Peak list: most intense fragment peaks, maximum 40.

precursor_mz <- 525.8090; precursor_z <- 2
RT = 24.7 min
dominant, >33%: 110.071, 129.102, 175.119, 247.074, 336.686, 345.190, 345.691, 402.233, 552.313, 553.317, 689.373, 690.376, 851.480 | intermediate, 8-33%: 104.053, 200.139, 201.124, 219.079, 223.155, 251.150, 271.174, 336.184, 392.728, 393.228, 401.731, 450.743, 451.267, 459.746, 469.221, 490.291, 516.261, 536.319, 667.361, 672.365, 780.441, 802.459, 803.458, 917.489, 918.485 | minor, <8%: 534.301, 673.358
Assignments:
175.119  y1 +R
536.319  y4 +IFT
667.361  y5 +M
780.441  y6 +L
851.480  y7 +A
490.291  y8^2 +K
200.139  b2 +AK
271.174  b3 +A
104.053  immonium M
Top hit: AKALMIFTR
Certainty: 99%
Chemical formula: C48H83N13O11S; Error: -2.0 ppm; Matched intensity: 17%; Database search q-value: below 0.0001; Source protein: Type II secretion system protein (Amuc_1584, B2ULL7); Protein positions: 76-84; Species: Akkermansia muciniphila; Observed mass: 1049.603 Da
Apparently also in the isolation window: MDLHTYLR/2 at m/z 524.77, with b2 247.074, y3 451.267, y4 552.313, y5 689.373, y6 802.459

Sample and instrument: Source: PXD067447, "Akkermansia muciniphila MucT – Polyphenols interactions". Taxon: Akkermansia muciniphila ATCC BAA-835. The sample: strain: MucT (ATCC BAA-835); material: cells; medium: basal medium; treatment: vehicle control; time: 21 h. Proteins were proteolysed with trypsin. Spectra were acquired by HCD fragmentation; the instrument was Orbitrap Exploris 480.